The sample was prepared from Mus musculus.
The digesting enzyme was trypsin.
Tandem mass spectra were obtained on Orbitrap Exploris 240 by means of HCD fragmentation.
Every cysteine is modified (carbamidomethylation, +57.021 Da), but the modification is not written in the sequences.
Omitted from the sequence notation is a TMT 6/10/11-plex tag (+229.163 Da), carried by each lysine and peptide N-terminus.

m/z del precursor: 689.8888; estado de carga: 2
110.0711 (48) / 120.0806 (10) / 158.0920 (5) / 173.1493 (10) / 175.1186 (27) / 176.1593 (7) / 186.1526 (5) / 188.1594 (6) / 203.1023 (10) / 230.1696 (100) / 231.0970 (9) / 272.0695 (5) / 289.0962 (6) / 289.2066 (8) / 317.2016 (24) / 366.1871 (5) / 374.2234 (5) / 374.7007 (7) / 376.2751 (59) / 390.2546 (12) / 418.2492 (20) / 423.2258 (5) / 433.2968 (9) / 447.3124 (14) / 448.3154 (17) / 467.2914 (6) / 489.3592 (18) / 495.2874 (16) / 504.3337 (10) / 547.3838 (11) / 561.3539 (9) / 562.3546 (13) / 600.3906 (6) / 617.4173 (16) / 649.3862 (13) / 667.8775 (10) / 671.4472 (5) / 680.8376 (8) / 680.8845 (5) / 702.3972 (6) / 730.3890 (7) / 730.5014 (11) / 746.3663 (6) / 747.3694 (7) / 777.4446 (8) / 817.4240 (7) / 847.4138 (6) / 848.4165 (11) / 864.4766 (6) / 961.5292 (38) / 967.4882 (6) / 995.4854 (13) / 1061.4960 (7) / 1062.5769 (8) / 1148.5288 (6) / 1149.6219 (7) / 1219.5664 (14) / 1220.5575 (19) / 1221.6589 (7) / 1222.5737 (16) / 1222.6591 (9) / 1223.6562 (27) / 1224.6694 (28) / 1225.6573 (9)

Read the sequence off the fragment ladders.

For the precursor at m/z 689.8888 in charge state 2+, the neutral mass is 1377.763 Da.

From a start of water plus a proton (19.018), the y ions read from the C-terminal end:
y1 376.2751: +357.2573 = K(+229.16)
y2 562.3546: +186.0795 = W
y3 649.3862: +87.0316 = S
y? 777.4446: +128.0584 = a gap (could be Q, or A + G, in either order)
y? 864.4766: +87.0320 = S
y? 961.5292: +97.0526 = P
y? 1062.5769: +101.0477 = T
How far from the last y ion to MH+? 316.19 = S with the terminal +229.16

b series, N-terminal end first, starting from the mass of a proton (1.007):
b1 317.2016: +316.1943 = S with the terminal +229.16
b2 418.2492: +101.0476 = T
b? 730.3890: +312.1398 = an unassigned stretch
b? 817.4240: +87.0350 = S
From: last b ion; to: whole peptide (MH+ - H2O); difference: 543.34 = a gap (could be K(+229.16) + W, in either order)

Sequence with mass gaps: STPS{128.0584}SWK.

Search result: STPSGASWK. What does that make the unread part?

128.0584 = GA (calculated 128.059)
Calculated mass 1377.766 Da; observed 1377.763 Da.

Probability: 0.99
Fragment matches:
m/z 230.1696: cleaved tag
m/z 289.2066: a1
m/z 317.2016: b1
m/z 376.2751: y1
m/z 390.2546: a2
m/z 418.2492: b2
m/z 562.3546: y2
m/z 649.3862: y3
m/z 680.8845: prec-H2O++
m/z 702.3972: a6
m/z 730.3890: b6
m/z 777.4446: y5
m/z 817.4240: b7
m/z 864.4766: y6
m/z 961.5292: y7
m/z 1062.5769: y8